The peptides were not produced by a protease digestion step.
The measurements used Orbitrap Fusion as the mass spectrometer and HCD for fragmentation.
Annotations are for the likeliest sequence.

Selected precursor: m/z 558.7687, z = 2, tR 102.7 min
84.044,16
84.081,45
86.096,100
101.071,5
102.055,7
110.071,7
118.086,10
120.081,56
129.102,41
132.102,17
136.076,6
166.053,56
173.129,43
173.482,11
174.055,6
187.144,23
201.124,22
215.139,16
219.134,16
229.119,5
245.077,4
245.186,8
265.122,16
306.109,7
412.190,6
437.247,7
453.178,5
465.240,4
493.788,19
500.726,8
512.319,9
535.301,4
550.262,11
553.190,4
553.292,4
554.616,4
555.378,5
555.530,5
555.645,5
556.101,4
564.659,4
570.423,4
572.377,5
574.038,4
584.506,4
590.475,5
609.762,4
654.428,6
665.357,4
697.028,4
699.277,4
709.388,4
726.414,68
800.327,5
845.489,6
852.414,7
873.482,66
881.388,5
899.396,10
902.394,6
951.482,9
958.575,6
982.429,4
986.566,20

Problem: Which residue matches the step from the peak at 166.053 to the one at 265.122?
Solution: The residue matching the gap of 99.069 is valine (V), residue mass 99.068.

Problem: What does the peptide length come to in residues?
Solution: A total of 9 residues.

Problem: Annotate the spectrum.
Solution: {"E-H2O immonium": 84.044, "L/I immonium": 86.096, "E immonium": 102.055, "F immonium": 120.081, "y1+": 166.053, "a2+": 187.144, "y2-CH4SO+": 201.124, "b2+": 215.139, "y2+": 265.122, "y3+": 412.190, "b7+": 852.414, "y7+": 902.394, "b8+": 951.482}

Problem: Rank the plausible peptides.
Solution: TLVEDFFVM[Oxidation] (99%)

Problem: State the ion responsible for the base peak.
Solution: m/z 86.096, ion L/I immonium, the immonium ion of leucine or isoleucine.

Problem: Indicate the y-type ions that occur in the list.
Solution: y1, y2, y3 and y7.